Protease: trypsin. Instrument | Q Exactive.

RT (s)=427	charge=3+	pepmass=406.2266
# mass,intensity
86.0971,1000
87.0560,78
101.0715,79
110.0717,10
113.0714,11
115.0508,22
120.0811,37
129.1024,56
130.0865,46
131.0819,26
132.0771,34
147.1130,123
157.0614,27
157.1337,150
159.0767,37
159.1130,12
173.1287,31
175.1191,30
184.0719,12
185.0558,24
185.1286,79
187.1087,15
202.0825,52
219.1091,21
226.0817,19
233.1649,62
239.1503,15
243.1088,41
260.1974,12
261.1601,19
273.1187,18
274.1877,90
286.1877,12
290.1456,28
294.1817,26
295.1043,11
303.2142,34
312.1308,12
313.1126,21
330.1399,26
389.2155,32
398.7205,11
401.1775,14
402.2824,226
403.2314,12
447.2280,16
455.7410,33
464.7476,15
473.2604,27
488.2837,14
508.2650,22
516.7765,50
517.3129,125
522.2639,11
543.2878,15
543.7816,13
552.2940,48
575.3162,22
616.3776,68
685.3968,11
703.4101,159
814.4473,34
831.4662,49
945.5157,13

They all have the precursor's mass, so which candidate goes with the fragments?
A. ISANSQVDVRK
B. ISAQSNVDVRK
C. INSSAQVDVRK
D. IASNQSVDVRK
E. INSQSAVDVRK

Choice D (IASNQSVDVRK). Matched ions (b and y): 9 for A, 8 for B, 6 for C, 12 for D and 6 for E.

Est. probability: 0.99
Interpreted peaks: 86.10 imm L/I; 87.06 imm N; 101.07 imm Q; 129.10 y1-H2O; 130.09 y1-NH3; 131.08 int. AS-CO; 147.11 y1; 157.13 a2; 159.08 int. AS; 159.11 int. SV-CO; 184.07 int. SN-H2O; 185.13 b2; 187.11 int. SV; 202.08 int. SN; 243.11 int. NQ; 273.12 int. ASN; 286.19 y2-NH3; 303.21 y2; 312.13 int. SNQ-H2O; 330.14 int. SNQ; 401.18 int. ASNQ; 402.28 y3; 464.75 y8-NH3^2+; 473.26 y8^2+; 508.27 y9-NH3^2+; 516.78 y9^2+; 517.31 y4; 543.29 y10-H2O^2+; 543.78 y10-NH3^2+; 552.29 y10^2+; 616.38 y5; 685.40 y6-H2O; 703.41 y6; 814.45 y7-NH3; 831.47 y7; 945.52 y8